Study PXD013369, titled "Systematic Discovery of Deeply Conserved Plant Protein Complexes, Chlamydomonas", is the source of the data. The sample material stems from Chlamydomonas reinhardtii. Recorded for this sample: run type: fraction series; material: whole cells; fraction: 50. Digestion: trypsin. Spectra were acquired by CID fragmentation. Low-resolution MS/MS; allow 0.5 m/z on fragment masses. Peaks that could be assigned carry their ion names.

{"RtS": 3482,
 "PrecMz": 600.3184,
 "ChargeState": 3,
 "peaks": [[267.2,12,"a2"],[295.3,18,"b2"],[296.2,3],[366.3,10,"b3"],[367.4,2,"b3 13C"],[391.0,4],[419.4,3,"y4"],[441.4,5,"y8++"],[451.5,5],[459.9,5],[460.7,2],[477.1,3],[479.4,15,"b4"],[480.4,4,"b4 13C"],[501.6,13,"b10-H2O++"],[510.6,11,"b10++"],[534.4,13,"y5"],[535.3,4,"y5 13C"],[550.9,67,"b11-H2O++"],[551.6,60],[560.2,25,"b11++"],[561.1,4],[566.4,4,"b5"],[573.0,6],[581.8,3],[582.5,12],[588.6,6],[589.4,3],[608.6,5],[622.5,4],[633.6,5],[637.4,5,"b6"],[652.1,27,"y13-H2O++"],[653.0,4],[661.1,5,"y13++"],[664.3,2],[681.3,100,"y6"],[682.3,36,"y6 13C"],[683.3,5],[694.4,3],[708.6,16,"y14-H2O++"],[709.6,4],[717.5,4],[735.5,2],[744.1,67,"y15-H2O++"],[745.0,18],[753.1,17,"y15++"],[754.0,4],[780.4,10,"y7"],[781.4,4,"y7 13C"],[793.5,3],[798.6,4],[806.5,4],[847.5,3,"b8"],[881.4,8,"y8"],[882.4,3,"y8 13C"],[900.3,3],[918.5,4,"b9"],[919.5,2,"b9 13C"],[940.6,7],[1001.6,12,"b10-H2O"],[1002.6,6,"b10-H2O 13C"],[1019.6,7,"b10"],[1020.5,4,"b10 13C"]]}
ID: FFAISAPLATVFDNTGK
Conf.: 0.99
Close rivals: none close
Share of listed intensity explained: 74%; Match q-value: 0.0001; Observed mass: 1797.933 Da